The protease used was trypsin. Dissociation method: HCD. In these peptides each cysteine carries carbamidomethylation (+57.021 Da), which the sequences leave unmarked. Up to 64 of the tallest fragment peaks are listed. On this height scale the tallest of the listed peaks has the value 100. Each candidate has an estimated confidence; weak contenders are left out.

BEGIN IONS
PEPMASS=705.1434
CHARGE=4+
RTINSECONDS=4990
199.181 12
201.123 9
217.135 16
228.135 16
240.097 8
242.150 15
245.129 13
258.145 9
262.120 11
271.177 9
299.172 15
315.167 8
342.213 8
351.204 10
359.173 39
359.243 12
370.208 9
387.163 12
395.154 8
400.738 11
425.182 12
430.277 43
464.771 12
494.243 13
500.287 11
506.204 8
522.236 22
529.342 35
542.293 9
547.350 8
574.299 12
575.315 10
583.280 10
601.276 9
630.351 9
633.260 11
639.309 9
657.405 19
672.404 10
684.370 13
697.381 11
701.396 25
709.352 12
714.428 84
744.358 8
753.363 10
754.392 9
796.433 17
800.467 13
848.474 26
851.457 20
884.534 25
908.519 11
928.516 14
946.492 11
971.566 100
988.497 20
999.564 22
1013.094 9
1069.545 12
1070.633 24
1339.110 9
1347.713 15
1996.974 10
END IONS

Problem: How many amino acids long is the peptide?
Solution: Peptide length = 26 residues.

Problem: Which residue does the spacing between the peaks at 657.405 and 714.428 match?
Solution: Peak-to-peak difference 57.023; matches glycine (G), residue mass 57.021.

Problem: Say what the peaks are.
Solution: a2 = 199.181 | internal-PF-CO = 217.135 | internal-VQ = 228.135 | internal-LQ = 242.150 | internal-PF = 245.129 | internal-SGL = 258.145 | internal-FN = 262.120 | y2-NH3 = 271.177 | internal-AVQ = 299.172 | internal-SGLG = 315.167 | y3-NH3 = 342.213 | internal-PFN = 359.173 | y3 = 359.243 | internal-LQQ = 370.208 | internal-FNY = 425.182 | y4 = 430.277 | internal-PFNY = 522.236 | y5 = 529.342 | b5 = 630.351 | y6 = 657.405 | b6-NH3 = 684.370 | b6 = 701.396 | y7 = 714.428 | y15++ = 796.433 | b7 = 800.467 | y16-H2O++ = 851.457 | y9 = 884.534 | b8 = 928.516 | y10 = 971.566 | b9 = 999.564 | y11 = 1070.633

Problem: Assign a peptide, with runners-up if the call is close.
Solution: ILQQFAVQAVQPFNYVSGLGQVAALR
Confidence in the match: 0.99

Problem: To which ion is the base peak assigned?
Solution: You are looking at y10 at m/z 971.566, which corresponds to the last 10 residues (SGLGQVAALR), charge 1+.

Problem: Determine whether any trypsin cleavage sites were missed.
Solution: No.

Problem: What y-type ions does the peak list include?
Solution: y3, y4, y5, y6, y7, y9, y10, y11 and y15.

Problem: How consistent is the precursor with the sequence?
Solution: The calculated m/z comes out at 705.1407, for an error of +3.8 ppm.